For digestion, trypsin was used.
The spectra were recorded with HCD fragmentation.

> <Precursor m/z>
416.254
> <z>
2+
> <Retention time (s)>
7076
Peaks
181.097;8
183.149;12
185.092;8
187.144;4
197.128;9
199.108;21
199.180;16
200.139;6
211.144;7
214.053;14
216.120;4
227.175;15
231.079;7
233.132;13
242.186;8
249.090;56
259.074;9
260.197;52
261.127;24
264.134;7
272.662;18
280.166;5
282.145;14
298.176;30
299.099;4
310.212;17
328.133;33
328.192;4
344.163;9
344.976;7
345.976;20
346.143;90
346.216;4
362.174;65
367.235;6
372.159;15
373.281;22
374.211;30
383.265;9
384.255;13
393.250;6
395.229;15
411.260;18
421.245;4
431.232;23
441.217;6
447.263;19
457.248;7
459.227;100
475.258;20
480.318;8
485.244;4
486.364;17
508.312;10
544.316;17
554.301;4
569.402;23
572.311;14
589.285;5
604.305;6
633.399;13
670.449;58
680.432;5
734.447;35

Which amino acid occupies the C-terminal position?
That is lysine (K).

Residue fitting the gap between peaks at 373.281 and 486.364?
Gap of 113.083 observed, consistent with residue mass 113.084 for leucine or isoleucine (L/I).

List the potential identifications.
PTM[Oxidation]LIIK, probability 0.99

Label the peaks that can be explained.
y2 at 260.197; y3 at 373.281; y4 at 486.364; y5 at 633.399; y6 at 734.447; b2 at 199.108; b3 at 346.143; b4 at 459.227; b5 at 572.311; y2-H2O at 242.186; y5-CH4SO at 569.402; y6-CH4SO at 670.449; b2-H2O at 181.097; b3-CH4SO at 282.145; b3-H2O at 328.133; b4-CH4SO at 395.229; b4-H2O at 441.217; b5-CH4SO at 508.312; b5-H2O at 554.301; a4 at 431.232; a5 at 544.316; p-CH4SO++ at 384.255; int(TM[Oxidation]L-H2O) at 344.163; int(TM[Oxidation]L) at 362.174; int(M[Oxidation]LI) at 374.211; int(TM[Oxidation]LI) at 475.258

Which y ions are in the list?
y2, y3, y4, y5 and y6.